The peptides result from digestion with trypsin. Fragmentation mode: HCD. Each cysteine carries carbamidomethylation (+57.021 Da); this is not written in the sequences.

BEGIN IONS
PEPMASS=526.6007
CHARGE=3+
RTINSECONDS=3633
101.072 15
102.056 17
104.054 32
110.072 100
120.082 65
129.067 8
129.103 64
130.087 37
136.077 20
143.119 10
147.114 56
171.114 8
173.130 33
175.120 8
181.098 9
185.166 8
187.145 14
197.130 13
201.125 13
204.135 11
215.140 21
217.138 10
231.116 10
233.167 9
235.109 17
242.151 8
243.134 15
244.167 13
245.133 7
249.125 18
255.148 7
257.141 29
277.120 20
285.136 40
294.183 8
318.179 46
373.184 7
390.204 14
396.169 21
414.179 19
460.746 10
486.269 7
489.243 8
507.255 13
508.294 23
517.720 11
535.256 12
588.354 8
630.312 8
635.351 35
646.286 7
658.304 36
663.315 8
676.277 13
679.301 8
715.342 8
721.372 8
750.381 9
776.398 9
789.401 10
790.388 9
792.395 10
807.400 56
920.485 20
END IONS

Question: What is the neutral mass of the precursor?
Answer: It is 1576.780 Da, since (m/z − 1.00728) × 3 gives that value.

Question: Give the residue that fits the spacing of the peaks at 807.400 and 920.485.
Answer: Observed difference: 113.085. Matching residue: leucine or isoleucine (L/I). Residue mass: 113.084.

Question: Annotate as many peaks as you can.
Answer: 147.114 is y1+, 204.135 is y2+, 635.351 is y6+, 318.179 is y6++, 750.381 is y7+, 807.400 is y8+, 920.485 is y9+, 460.746 is y9++, 285.136 is b2+, 414.179 is b3+, 658.304 is b5+, 129.103 is y1-H2O+, 130.087 is y1-NH3+, 396.169 is b3-H2O+, 257.141 is a2+, 630.312 is a5+, 789.401 is prec++, 143.119 is internal IG-CO, 171.114 is internal IG, 215.140 is internal EL-CO, 217.138 is internal LM-CO, 243.134 is internal EL, 245.133 is internal LM, 249.125 is internal FE-CO, 277.120 is internal FE, 390.204 is internal FEL, 102.056 is immonium E, 104.054 is immonium M, 110.072 is immonium H, 120.082 is immonium F

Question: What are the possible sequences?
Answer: HFELMIGDSRTSGK
Conf.: 0.99

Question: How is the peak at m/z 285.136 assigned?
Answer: The identity of the m/z 285.136 peak is b2+: the first 2 residues (HF), charge 1+.